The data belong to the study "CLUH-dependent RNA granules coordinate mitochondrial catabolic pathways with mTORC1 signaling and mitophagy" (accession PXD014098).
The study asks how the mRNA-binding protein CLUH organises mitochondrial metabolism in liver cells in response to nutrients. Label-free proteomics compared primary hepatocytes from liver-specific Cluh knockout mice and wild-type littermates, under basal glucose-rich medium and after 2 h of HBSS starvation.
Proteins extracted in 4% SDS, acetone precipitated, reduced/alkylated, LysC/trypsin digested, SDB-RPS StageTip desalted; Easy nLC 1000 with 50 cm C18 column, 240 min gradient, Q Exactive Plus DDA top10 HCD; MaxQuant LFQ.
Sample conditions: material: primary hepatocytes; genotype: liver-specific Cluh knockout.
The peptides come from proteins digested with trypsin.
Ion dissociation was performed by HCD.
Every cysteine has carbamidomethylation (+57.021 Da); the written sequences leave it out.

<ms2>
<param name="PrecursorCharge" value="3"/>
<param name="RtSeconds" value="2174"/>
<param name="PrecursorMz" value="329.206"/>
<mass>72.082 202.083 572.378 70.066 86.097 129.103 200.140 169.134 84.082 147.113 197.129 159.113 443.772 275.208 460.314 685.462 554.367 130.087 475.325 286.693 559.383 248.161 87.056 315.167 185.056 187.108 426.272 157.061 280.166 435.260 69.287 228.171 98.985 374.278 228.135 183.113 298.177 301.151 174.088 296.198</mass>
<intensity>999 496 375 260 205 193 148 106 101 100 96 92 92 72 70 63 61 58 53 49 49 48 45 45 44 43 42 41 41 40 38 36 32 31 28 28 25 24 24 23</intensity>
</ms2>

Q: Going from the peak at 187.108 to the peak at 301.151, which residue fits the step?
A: The separation is 114.043, consistent with asparagine (N) at residue mass 114.043.

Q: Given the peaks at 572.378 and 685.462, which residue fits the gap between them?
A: Observed 113.084, residue mass 113.084, matched to leucine or isoleucine (L/I).

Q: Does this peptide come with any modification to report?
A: No, there is none to report.

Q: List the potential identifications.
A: VSNLPTVKK
Assignment confidence: very strong

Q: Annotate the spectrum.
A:
m/z 147.113: y1
m/z 275.208: y2
m/z 374.278: y3
m/z 475.325: y4
m/z 572.378: y5
m/z 286.693: y5 2+
m/z 685.462: y6
m/z 443.772: y8 2+
m/z 187.108: b2
m/z 301.151: b3
m/z 129.103: y1-H2O
m/z 130.087: y1-NH3
m/z 554.367: y5-H2O
m/z 435.260: y8-NH3 2+
m/z 159.113: a2
m/z 174.088: internal SN-CO
m/z 200.140: internal NL-CO
m/z 202.083: internal SN
m/z 228.135: internal NL
m/z 228.171: internal VK
m/z 280.166: internal PTV-H2O
m/z 298.177: internal PTV
m/z 315.167: internal SNL
m/z 426.272: internal PTVK
m/z 70.066: P immonium
m/z 72.082: V immonium
m/z 84.082: K-NH3 immonium
m/z 86.097: L/I immonium
m/z 87.056: N immonium

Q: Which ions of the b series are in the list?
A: b2 and b3.